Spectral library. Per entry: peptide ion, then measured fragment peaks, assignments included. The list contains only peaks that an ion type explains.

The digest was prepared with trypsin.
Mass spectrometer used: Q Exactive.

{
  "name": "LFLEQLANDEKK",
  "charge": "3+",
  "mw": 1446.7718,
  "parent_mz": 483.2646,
  "m_z": [101.070, 102.055, 120.081, 129.103, 130.087, 147.113, 186.088, 215.139, 230.078, 233.165, 240.098, 240.134, 243.134, 257.198, 258.109, 258.145, 261.160, 275.208, 301.115, 353.183, 359.120, 371.192, 374.245, 386.241, 390.203, 404.251, 430.157, 464.253, 464.745, 503.286, 519.277, 528.772, 594.315, 615.316, 616.293, 631.346, 633.320, 687.333, 704.358, 817.442, 927.492, 928.476, 945.500, 1074.543],
  "I": [0.106, 0.048, 1.000, 0.339, 0.088, 0.129, 0.020, 0.199, 0.017, 0.696, 0.087, 0.108, 0.139, 0.026, 0.102, 0.071, 0.300, 0.135, 0.054, 0.087, 0.065, 0.158, 0.018, 0.058, 0.029, 0.112, 0.026, 0.033, 0.082, 0.034, 0.068, 0.039, 0.026, 0.025, 0.081, 0.043, 0.314, 0.063, 0.579, 0.444, 0.027, 0.237, 0.148, 0.251],
  "label": ["immonium Q", "immonium E", "immonium F", "y(1)-H2O", "y(1)-NH3", "y(1)", "AN internal", "LE-CO internal", "ND internal", "a(2)", "EQ-H2O internal", "EK-H2O internal", "LE internal", "y(2)-H2O", "EQ internal", "EK internal", "b(2)", "y(2)", "AND internal", "LEQ-H2O internal", "NDE internal", "LEQ internal", "b(3)", "y(3)-H2O", "FLE internal", "y(3)", "ANDE internal", "y(8)-H2O++", "y(8)-NH3++", "b(4)", "y(4)", "y(9)-H2O++", "y(10)++", "y(5)-H2O", "y(5)-NH3", "b(5)", "y(5)", "y(6)-NH3", "y(6)", "y(7)", "y(8)-H2O", "y(8)-NH3", "y(8)", "y(9)"]
}
Estimated probability: 99%

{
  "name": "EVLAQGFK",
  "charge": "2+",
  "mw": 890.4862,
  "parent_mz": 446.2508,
  "m_z": [72.082, 84.045, 84.081, 86.097, 101.072, 102.055, 120.081, 129.102, 130.086, 147.113, 157.134, 177.103, 185.128, 186.088, 200.103, 201.124, 205.097, 211.108, 229.118, 257.125, 276.171, 294.181, 313.188, 324.192, 333.156, 351.203, 404.193, 461.251, 462.234, 479.265, 533.274, 550.299, 663.383],
  "I": [0.178, 0.057, 0.138, 1.000, 0.059, 0.060, 0.058, 0.169, 0.077, 0.171, 0.048, 0.012, 0.032, 0.014, 0.037, 0.340, 0.012, 0.044, 0.054, 0.034, 0.015, 0.059, 0.011, 0.077, 0.029, 0.209, 0.019, 0.083, 0.160, 0.109, 0.023, 0.411, 0.285],
  "label": ["immonium V", "immonium E-H2O", "immonium K-NH3", "immonium L/I", "immonium Q", "a(1)", "immonium F", "y(1)-H2O", "y(1)-NH3", "y(1)", "LA-CO internal", "GF-CO internal", "LA internal", "QG internal", "AQ internal", "a(2)", "GF internal", "b(2)-H2O", "b(2)", "AQG internal", "y(2)-H2O", "y(2)", "LAQ internal", "b(3)-H2O", "QGF internal", "y(3)", "AQGF internal", "y(4)-H2O", "y(4)-NH3", "y(4)", "y(5)-NH3", "y(5)", "y(6)"]
}
Estimated probability: 99%